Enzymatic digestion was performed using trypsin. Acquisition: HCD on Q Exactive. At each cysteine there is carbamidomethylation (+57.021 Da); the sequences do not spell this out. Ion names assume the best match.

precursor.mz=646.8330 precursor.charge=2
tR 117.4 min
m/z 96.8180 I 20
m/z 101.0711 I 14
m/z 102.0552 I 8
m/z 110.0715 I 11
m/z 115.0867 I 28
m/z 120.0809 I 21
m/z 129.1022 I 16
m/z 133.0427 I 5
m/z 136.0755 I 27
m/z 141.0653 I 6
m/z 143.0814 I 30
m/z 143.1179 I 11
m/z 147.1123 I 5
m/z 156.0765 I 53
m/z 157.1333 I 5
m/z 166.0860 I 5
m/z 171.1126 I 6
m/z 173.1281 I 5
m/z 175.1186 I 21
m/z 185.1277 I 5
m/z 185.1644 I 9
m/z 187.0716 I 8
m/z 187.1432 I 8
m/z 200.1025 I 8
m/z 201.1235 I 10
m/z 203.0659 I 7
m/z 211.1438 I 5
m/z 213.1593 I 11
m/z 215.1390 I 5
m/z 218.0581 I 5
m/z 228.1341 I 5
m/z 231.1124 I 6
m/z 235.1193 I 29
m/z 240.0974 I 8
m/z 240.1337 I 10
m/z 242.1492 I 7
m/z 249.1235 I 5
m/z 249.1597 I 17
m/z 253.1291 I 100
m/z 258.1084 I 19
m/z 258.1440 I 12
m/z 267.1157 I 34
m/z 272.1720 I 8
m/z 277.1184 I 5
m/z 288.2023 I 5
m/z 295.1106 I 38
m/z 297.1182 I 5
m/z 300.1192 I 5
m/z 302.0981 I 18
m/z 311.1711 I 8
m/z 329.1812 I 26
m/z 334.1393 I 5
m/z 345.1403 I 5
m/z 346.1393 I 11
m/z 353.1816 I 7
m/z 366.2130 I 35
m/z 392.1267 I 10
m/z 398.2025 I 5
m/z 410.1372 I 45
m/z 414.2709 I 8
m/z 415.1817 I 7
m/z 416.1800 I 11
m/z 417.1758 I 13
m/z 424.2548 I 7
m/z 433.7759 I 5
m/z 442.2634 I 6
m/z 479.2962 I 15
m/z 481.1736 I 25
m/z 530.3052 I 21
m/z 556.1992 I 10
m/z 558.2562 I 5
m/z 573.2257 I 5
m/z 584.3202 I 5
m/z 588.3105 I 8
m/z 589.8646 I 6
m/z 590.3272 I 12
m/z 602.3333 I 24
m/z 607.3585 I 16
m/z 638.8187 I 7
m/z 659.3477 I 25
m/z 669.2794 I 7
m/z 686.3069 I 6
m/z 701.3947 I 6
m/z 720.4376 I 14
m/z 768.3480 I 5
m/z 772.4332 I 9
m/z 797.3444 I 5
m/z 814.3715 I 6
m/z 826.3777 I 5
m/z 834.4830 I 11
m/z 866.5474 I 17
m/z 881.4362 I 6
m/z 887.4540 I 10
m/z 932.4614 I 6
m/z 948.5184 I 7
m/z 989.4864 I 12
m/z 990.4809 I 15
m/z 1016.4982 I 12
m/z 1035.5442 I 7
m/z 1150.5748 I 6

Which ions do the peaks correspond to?
156.0765 (y1), 253.1291 (y2), 366.2130 (y3), 479.2962 (y4), 607.3585 (y5), 720.4376 (y6), 834.4830 (y7), 948.5184 (y8), 1150.5748 (y10), 143.0814 (b2), 258.1084 (b3), 345.1403 (b4), 573.2257 (b6), 686.3069 (b7), 814.3715 (b8), 235.1193 (y2-H2O), 590.3272 (y5-NH3), 240.0974 (b3-H2O), 556.1992 (b6-NH3), 669.2794 (b7-NH3), 797.3444 (b8-NH3), 115.0867 (a2), 101.0711 (Q immonium), 110.0715 (H immonium)

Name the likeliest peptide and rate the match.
{"AADSNNLQILPH": 0.99}

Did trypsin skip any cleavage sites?
Zero missed sites.